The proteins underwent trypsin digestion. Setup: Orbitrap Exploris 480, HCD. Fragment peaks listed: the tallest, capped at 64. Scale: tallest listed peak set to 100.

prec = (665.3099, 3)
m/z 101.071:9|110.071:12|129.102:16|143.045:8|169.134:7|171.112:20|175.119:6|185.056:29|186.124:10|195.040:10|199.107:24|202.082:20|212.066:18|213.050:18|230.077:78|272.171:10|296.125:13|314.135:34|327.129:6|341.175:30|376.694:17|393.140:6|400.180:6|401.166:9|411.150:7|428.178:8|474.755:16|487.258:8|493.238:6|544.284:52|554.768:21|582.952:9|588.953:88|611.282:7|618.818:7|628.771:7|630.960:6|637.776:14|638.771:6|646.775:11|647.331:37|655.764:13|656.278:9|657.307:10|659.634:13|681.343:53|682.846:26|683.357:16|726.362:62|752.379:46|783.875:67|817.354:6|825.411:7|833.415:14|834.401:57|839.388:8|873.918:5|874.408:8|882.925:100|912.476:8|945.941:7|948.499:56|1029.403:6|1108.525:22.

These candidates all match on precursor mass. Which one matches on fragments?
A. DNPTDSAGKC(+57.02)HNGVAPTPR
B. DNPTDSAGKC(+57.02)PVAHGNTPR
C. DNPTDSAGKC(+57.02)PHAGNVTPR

B fits best. Matches (b and y ions) = 16 for A, 22 for B and 16 for C.

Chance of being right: 0.99
Ions assigned: 175.119: y1; 272.171: y2; 487.258: y4; 544.284: y5; 681.343: y6; 341.175: y6^2+; 752.379: y7; 376.694: y7^2+; 948.499: y9; 474.755: y9^2+; 1108.525: y10; 554.768: y10^2+; 618.818: y11^2+; 647.331: y12^2+; 682.846: y13^2+; 726.362: y14^2+; 783.875: y15^2+; 834.401: y16^2+; 882.925: y17^2+; 588.953: y17^3+; 230.077: b2; 327.129: b3; 428.178: b4; 873.918: y17-18^2+; 874.408: y17-17^2+; 212.066: b2-18; 213.050: b2-17; 411.150: b4-17; 1029.403: b10-17; 202.082: a2; 400.180: a4; 659.634: precursor-17^3+; 171.112: int(VA); 186.124: int(GK); 199.107: int(PT); 296.125: int(PTD-18); 314.135: int(PTD); 401.166: int(PTDS); 110.071: imm. H